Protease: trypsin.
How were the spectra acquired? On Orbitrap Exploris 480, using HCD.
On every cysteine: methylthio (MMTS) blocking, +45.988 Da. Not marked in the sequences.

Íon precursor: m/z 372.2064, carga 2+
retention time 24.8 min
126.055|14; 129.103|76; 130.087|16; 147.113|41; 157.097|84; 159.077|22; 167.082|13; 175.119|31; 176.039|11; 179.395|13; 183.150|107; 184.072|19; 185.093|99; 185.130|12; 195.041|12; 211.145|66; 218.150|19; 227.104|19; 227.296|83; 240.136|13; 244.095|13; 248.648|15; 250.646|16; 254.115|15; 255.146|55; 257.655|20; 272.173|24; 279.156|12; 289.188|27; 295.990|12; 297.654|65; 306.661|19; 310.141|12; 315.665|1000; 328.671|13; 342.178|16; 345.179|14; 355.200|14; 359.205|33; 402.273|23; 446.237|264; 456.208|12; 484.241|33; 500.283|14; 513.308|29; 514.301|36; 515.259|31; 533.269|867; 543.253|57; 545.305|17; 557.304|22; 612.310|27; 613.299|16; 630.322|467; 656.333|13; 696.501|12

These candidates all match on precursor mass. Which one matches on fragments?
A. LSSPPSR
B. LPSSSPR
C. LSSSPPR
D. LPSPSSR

LPSSSPR, labeled B.

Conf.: confident
Assignments: 157.097 (internal PS-CO) | 167.082 (internal PS-H2O) | 175.119 (y1) | 183.150 (a2) | 185.093 (internal PS) | 211.145 (b2) | 255.146 (y2-NH3) | 272.173 (y2) | 306.661 (y6-H2O 2+) | 315.665 (y6 2+) | 342.178 (y3-NH3) | 359.205 (y3) | 446.237 (y4) | 456.208 (internal PSSSP) | 515.259 (y5-H2O) | 533.269 (y5) | 612.310 (y6-H2O) | 613.299 (y6-NH3) | 630.322 (y6)